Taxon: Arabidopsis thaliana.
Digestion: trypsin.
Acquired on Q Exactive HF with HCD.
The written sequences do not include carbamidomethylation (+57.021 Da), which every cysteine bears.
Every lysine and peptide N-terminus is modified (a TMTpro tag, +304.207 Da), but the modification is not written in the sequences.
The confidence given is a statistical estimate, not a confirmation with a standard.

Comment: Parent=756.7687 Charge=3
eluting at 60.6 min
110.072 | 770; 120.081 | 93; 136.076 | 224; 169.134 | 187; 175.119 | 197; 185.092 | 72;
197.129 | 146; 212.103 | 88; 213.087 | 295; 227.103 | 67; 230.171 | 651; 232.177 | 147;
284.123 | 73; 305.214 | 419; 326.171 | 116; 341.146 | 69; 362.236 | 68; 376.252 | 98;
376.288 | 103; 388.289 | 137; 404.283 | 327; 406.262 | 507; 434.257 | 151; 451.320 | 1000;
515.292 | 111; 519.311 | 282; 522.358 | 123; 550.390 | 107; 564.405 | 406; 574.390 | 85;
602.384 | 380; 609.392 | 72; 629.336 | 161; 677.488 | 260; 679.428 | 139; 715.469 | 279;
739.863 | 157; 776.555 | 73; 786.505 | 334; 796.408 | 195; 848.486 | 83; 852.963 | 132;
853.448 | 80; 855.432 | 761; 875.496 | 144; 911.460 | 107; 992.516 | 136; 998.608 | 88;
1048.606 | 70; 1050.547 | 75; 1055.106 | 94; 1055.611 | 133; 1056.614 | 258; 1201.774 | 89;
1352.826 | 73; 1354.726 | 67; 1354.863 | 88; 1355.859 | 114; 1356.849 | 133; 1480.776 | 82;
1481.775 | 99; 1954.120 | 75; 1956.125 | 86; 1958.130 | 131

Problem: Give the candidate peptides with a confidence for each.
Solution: VDYNDRPNAELIIK
Confidence: very strong, 99%

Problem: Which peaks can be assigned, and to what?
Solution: {"136.076": "imm(Y)", "305.214": "cleaved tag", "376.288": "a1", "404.283": "b1", "451.320": "y1", "519.311": "b2", "564.405": "y2", "677.488": "y3", "679.428": "y9++", "739.863": "b10++", "875.496": "y12++"}

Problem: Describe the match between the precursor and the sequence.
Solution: Since the calculated m/z is 756.7663, the error works out to +3.2 ppm.

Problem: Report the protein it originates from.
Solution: (thale cress) hypothetical protein (At1g03030, A0A654EBB4), residues 274 to 287; the same sequence is also encoded elsewhere (other genes: 1).

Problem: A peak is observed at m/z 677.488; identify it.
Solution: m/z 677.488 is due to y3, that is, the last 3 residues (IIK), charge 1+.